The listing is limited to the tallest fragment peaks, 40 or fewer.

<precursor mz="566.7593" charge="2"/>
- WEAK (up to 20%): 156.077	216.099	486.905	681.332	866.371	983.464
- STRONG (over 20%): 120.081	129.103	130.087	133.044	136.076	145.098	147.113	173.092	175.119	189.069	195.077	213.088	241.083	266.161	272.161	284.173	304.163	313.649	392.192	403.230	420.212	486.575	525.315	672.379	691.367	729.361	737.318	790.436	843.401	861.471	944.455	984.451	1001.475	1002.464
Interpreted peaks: 136.08 is immonium Y; 175.12 is y1; 189.07 is b2; 304.16 is y2; 403.23 is y3; 729.36 is y5; 843.40 is y6; 944.46 is y7; 983.46 is y8-H2O; 984.45 is y8-NH3; 1001.48 is y8
Proposed sequence: MGTNYYVER (99%)
Precursor error: +1.9 ppm
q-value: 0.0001

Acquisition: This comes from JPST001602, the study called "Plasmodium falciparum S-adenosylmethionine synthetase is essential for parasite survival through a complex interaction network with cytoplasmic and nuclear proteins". Sample details: organism: Plasmodium falciparum; strain: NF54; extract: streptavidin pull-down of biotinylated proteins; method: nanoLC-MS/MS Orbitrap Exploris 480 DDA positive mode. enzyme=trypsin. Fragmentation | HCD.